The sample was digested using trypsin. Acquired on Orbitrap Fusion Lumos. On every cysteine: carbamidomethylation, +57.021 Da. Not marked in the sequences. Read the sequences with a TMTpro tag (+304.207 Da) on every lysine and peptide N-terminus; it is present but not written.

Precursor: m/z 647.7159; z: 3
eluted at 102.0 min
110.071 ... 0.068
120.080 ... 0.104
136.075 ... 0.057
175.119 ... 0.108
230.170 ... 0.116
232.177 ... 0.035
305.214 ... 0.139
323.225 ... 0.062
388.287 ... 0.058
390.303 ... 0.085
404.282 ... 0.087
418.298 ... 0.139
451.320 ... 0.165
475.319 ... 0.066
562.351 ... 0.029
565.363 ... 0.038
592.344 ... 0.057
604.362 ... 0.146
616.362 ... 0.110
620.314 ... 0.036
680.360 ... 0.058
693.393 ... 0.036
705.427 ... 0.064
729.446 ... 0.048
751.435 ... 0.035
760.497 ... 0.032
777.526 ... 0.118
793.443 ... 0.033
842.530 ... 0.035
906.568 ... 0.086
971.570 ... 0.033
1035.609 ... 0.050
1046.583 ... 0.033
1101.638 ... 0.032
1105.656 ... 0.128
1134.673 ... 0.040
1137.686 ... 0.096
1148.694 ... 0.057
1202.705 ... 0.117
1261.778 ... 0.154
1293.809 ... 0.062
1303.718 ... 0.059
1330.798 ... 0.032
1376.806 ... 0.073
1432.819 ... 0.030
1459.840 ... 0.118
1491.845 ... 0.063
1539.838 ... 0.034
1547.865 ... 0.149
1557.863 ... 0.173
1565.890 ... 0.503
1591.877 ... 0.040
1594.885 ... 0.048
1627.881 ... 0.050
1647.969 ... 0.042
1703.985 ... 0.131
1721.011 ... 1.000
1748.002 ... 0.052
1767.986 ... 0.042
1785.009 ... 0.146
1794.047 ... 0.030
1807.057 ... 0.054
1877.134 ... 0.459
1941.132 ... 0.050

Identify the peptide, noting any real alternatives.
LM(+15.99)DLLEEGLKR (prob. 99%)

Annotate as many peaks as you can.
175.119: y1
777.526: y4
906.568: y5
1035.609: y6
1148.694: y7
1261.778: y8
1376.806: y9
418.298: b1
680.360: b3
793.443: b4
760.497: y4-NH3
1459.840: y10-CH4SO
616.362: b3-CH4SO
729.446: b4-CH4SO
842.530: b5-CH4SO
971.570: b6-CH4SO
390.303: a1
1941.132: parent
305.214: tag ion

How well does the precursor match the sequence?
Calculation gives m/z 647.7160, hence an error of -0.2 ppm.

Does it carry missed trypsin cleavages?
The chain stayed uncut after K10, which makes 1.

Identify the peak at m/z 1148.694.
You are looking at y7 at m/z 1148.694, which corresponds to the last 7 residues (LEEGLKR), charge 1+.